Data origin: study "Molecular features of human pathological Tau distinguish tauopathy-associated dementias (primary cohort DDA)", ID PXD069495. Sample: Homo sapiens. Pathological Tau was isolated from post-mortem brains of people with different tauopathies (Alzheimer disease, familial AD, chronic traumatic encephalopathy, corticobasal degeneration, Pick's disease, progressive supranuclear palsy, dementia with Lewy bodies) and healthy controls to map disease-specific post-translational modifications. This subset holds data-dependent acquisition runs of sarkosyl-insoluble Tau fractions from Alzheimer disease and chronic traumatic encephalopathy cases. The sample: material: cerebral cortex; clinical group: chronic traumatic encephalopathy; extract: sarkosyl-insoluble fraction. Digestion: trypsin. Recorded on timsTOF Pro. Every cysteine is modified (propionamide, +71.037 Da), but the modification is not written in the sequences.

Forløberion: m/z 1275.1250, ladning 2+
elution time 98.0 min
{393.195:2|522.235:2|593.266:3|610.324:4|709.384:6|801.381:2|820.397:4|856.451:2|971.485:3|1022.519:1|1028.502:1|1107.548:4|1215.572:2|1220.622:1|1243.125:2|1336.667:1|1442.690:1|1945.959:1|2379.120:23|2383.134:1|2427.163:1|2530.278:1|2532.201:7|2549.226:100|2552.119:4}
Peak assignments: 393.20 y3 | 522.24 y4 | 593.27 y5 | 610.32 b6 | 709.38 b7 | 820.40 y7 | 856.45 b8 | 971.49 b9 | 1028.50 b10 | 1107.55 y10 | 1220.62 y11 | 1243.13 precursor-CH4SO^2 | 1442.69 b13 | 2379.12 y21 | 2549.23 precursor
Best candidate: VAPNDLVFDGWDISSLNLAEAM[Oxidation]R
Probability correct: 99%
Precursor mass error: +3.4 ppm
Intensity explained: 88%
Cleavages seen: 12 of 22
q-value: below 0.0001
Organism: Homo sapiens
Order not shown by the fragments: V1-A2, P3-L6, W11-D12, S14-L16, N17-L18, A21-R23